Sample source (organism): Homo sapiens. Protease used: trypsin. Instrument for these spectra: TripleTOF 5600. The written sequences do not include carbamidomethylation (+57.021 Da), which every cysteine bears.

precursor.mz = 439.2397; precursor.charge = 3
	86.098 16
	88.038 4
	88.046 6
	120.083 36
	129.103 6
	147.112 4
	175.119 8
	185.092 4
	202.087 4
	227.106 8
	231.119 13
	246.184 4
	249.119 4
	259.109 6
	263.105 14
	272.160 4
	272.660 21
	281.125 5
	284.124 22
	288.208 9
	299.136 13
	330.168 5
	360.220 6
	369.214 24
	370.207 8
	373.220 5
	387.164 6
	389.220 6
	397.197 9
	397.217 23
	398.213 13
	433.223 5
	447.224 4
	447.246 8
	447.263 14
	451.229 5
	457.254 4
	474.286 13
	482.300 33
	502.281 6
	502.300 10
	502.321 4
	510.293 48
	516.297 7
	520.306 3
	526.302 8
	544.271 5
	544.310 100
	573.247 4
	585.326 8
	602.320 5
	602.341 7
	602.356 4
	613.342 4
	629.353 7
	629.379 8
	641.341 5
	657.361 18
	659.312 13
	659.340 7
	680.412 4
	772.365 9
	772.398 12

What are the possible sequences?
IPEGLFDPSNVK
Confidence in the match: 0.90

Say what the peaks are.
imm(L/I)	86.10
imm(F)	120.08
y1-H2O	129.10
y1	147.11
internal PS	185.09
y2	246.18
internal FD	263.11
y5^2	272.66
internal PSN-H2O	281.13
internal PEG	284.12
internal PSN	299.14
y6^2	330.17
y3	360.22
prec-H2O^3	433.22
internal EGLF	447.22
y4	447.26
a5	482.30
b5	510.29
y5-H2O	526.30
y10-H2O^2	544.27
y5	544.31
b6	657.36
y6	659.34
b7	772.40

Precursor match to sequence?
m/z calculated: 439.2346. Resulting error: +11.6 ppm.

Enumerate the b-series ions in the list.
b5, b6 and b7.